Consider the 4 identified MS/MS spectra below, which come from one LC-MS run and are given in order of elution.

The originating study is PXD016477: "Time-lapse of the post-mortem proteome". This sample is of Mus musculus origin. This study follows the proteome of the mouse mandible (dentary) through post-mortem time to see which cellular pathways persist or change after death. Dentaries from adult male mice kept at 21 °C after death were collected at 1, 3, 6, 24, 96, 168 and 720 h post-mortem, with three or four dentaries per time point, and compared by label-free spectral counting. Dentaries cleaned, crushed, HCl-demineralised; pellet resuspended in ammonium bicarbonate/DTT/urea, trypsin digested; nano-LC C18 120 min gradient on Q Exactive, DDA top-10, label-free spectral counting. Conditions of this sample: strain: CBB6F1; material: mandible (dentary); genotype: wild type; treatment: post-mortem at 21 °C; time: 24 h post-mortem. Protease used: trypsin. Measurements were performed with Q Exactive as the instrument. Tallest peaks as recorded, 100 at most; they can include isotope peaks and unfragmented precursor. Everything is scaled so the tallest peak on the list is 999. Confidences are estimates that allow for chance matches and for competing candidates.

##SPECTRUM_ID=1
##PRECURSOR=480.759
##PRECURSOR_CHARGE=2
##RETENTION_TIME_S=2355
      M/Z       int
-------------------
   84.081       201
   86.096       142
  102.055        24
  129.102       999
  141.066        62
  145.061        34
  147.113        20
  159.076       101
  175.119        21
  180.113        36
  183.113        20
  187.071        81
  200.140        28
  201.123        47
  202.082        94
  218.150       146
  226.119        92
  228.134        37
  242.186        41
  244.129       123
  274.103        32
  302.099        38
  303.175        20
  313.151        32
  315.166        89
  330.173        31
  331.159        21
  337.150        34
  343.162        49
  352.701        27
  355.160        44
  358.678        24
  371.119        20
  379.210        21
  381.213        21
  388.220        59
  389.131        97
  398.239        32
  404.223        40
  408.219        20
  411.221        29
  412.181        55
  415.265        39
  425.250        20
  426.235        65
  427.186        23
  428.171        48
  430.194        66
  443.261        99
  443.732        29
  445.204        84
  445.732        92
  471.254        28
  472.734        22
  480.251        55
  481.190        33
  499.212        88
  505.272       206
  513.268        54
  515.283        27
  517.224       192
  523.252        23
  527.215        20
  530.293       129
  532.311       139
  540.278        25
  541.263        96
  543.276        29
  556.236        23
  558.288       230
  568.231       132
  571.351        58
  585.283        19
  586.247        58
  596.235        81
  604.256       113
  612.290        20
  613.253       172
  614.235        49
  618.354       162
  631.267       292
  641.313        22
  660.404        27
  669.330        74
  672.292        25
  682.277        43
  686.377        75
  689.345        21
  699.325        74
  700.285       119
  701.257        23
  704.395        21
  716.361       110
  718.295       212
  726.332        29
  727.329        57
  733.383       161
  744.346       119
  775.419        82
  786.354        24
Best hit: INDLTTQR
Match confidence: 0.90
Not ruled out: nothing close
Mods: none
Elemental formula: C39H69N13O15
Bond coverage: 6 of 7
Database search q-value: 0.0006
What each peak is:
m/z 505.272: y4
m/z 618.354: y5
m/z 733.383: y6
m/z 86.096: imm L/I
m/z 716.361: y6-NH3
m/z 315.166: a3
m/z 343.162: b3
m/z 404.223: y3
m/z 228.134: b2
m/z 200.140: a2
m/z 358.678: y6-NH3++
m/z 641.313: b6-NH3
m/z 175.119: y1
m/z 303.175: y2

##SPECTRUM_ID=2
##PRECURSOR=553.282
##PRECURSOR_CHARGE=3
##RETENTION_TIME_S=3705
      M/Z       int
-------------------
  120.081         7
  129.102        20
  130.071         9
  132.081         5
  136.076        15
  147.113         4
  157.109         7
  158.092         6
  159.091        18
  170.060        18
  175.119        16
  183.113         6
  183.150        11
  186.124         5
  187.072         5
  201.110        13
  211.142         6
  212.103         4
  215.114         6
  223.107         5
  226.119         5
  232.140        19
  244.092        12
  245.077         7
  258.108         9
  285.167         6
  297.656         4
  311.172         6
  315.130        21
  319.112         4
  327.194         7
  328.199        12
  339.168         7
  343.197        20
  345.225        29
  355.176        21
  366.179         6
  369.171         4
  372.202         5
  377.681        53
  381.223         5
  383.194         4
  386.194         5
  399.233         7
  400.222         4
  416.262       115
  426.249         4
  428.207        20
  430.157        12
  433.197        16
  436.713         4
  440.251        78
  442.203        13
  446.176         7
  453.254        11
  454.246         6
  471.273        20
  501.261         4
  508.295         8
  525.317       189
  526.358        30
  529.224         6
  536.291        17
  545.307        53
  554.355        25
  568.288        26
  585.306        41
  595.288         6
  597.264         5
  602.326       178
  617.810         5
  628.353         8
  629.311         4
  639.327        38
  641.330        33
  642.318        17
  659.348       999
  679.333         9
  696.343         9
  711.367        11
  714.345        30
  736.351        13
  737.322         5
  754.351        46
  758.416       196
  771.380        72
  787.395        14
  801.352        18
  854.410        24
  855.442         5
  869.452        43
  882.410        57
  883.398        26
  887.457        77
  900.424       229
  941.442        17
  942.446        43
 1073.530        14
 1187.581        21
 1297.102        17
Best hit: WGKVNADEVGGEALGR
Match confidence: 0.99
Not ruled out: nothing close
Mods: none
Elemental formula: C71H112N22O24
Bond coverage: 12 of 15
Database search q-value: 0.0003
What each peak is:
m/z 659.348: y7
m/z 900.424: b8
m/z 758.416: y8
m/z 602.326: y6
m/z 416.262: y4
m/z 887.457: y9
m/z 771.380: b7
m/z 882.410: b8-H2O
m/z 545.307: y5
m/z 377.681: b7-NH3++
m/z 754.351: b7-NH3
m/z 869.452: y9-H2O
m/z 639.327: b6-NH3
m/z 345.225: y3
m/z 883.398: b8-NH3
m/z 568.288: b5-NH3
m/z 315.130: int(GGEA)
m/z 355.176: b3-NH3
m/z 471.273: b4
m/z 232.140: y2
m/z 159.091: imm W
m/z 642.318: y7-NH3
m/z 175.119: y1
m/z 1073.530: y11
m/z 442.203: b8-NH3++
m/z 328.199: y3-NH3
m/z 430.157: int(NADE)
m/z 244.092: int(GGE)
m/z 258.108: int(GEA)
m/z 157.109: y1-H2O
m/z 399.233: y4-NH3
m/z 245.077: int(DE)
m/z 215.114: y2-NH3
m/z 454.246: b4-NH3
m/z 158.092: y1-NH3
m/z 187.072: int(AD)
m/z 372.202: b3
m/z 186.124: int(GK)
m/z 386.194: b7++

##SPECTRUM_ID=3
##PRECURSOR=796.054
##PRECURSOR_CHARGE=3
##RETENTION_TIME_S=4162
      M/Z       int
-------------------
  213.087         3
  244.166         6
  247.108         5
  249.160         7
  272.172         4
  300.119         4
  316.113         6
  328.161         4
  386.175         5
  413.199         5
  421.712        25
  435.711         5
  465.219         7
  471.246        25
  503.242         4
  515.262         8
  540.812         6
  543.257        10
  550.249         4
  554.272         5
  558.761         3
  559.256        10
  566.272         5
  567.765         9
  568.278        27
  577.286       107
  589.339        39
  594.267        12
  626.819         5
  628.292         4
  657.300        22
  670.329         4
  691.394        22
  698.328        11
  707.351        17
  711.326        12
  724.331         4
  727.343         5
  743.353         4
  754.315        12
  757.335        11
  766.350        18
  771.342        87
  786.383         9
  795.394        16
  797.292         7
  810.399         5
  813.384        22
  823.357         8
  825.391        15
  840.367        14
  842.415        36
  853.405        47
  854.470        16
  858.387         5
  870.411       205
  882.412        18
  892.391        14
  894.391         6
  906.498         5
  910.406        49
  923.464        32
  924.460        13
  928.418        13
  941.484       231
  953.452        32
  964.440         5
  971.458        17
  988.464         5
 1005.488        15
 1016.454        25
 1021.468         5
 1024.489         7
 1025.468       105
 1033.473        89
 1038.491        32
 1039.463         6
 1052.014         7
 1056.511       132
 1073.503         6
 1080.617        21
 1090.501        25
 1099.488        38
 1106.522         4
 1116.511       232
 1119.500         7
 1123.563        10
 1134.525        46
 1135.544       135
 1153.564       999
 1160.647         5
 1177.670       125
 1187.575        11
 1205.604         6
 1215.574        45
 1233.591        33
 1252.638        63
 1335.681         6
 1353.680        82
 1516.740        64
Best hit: YLEHNNVYTVPDSYFRGSPK
Match confidence: 0.90
Not ruled out: nothing close
Mods: none
Elemental formula: C109H156N28O33
Bond coverage: 11 of 19
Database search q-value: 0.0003
What each peak is:
m/z 1153.564: y10
m/z 1116.511: b9-H2O
m/z 941.484: y8
m/z 870.411: b7
m/z 1135.544: y10-H2O
m/z 1056.511: y9
m/z 577.286: y10++
m/z 1033.473: b8
m/z 771.342: b6
m/z 1353.680: y12
m/z 1516.740: y13
m/z 1252.638: y11
m/z 1134.525: b9
m/z 1215.574: b10-H2O
m/z 842.415: a7
m/z 1233.591: b10
m/z 568.278: y10-H2O++
m/z 471.246: y8++
m/z 1016.454: b8-NH3
m/z 691.394: y6
m/z 657.300: b5
m/z 766.350: int(PDSYFR)
m/z 754.315: b6-NH3
m/z 559.256: b9-NH3++
m/z 543.257: b4
m/z 567.765: b9++
m/z 515.262: a4
m/z 465.219: int(HNNV)
m/z 249.160: a2
m/z 1335.681: y12-H2O
m/z 244.166: y2
m/z 435.711: b7++
m/z 386.175: b6++
m/z 554.272: int(SYFR)
m/z 626.819: y11++
m/z 1106.522: a9
m/z 328.161: int(NNV)
m/z 300.119: int(PDS)
m/z 558.761: b9-H2O++
m/z 213.087: int(PD)

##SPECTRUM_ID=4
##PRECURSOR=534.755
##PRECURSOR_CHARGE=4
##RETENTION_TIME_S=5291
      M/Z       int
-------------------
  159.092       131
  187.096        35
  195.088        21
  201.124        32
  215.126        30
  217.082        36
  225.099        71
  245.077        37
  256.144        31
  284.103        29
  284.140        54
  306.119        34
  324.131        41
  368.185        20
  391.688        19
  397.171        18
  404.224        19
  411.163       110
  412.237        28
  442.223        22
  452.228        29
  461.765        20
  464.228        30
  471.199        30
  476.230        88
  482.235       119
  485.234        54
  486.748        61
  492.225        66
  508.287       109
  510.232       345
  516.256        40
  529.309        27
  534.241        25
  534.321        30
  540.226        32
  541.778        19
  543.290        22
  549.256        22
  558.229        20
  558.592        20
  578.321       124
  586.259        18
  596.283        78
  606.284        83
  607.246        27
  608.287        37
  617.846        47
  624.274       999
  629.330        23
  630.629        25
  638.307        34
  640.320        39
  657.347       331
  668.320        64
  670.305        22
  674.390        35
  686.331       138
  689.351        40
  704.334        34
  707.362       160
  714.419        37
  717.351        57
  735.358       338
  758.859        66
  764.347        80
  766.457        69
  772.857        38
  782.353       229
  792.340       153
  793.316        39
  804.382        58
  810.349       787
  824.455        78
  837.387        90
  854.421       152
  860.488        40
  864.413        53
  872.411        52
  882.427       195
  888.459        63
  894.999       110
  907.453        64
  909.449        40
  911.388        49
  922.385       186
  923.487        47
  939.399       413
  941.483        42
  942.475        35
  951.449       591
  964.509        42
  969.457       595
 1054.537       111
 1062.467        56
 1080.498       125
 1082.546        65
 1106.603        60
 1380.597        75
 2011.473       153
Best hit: HSEGVNWEPWKGHEFSIP
Match confidence: 0.99
Not ruled out: nothing close
Mods: none
Elemental formula: C99H134N26O28
Bond coverage: 9 of 17
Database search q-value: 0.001
What each peak is:
m/z 624.274: b6
m/z 810.349: b7
m/z 939.399: b8
m/z 510.232: b5
m/z 735.358: int(PWKGHE)
m/z 792.340: b7-H2O
m/z 854.421: y14-H2O++
m/z 159.092: imm W
m/z 482.235: a5
m/z 411.163: b4
m/z 837.387: b14++
m/z 764.347: b13-NH3++
m/z 596.283: a6
m/z 225.099: b2
m/z 492.225: b5-H2O
m/z 1082.546: y9-H2O
m/z 324.131: int(GHE)
m/z 772.857: b13++
m/z 704.334: b12++
m/z 306.119: int(GHE-H2O)
m/z 471.199: int(GHEF)
m/z 452.228: int(KGHE)
m/z 412.237: int(PWK)
m/z 607.246: b6-NH3
m/z 558.592: b14+++
m/z 541.778: y9-H2O++
m/z 397.171: b7-NH3++